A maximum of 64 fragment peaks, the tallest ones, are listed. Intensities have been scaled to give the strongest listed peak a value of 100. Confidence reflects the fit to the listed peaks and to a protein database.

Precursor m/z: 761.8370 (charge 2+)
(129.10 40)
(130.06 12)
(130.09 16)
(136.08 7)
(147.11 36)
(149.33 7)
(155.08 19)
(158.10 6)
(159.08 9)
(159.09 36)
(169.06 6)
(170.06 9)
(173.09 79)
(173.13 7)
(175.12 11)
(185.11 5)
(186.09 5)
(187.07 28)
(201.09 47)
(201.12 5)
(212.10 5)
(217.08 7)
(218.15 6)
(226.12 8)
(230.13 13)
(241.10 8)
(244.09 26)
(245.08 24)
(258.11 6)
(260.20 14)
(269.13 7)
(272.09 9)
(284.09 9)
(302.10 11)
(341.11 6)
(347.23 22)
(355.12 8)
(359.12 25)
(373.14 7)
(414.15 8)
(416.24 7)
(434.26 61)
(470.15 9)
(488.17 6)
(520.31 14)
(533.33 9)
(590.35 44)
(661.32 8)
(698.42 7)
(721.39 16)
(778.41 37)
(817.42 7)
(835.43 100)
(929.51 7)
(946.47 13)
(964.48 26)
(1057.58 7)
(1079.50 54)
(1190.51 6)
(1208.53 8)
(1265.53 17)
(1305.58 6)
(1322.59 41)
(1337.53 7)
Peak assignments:
  147.11 y1
  260.20 y2
  347.23 y3
  434.26 y4
  533.33 y5
  590.35 y6
  721.39 y7
  778.41 y8
  835.43 y9
  964.48 y10
  1079.50 y11
  1322.59 y14
  201.09 b2
  258.11 b3
  129.10 y1-H2O
  130.09 y1-NH3
  817.42 y9-H2O
  946.47 y10-H2O
  173.09 a2
  159.08 internal-EG-CO
  169.06 internal-EG-H2O
  173.13 internal-SI-CO
  187.07 internal-EG
  201.12 internal-SI
  217.08 internal-ED-CO
  244.09 internal-EGG
  245.08 internal-ED
  284.09 internal-GED-H2O
  302.10 internal-GED
  359.12 internal-GGED
  373.14 internal-EGGE
Top hit: AEGGEDEGGMGVSSIK [99%]
Formula: C60H99N17O27S
Calculated mass: 1521.6617 Da
Matched intensity: 73%
Neutral mass: 1521.659 Da

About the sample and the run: Experimental condition: organism: Dichocoenia stokesii; material: coral nubbin (tissue with skeleton). The proteins had been digested by trypsin. Instrument | Orbitrap Fusion Lumos.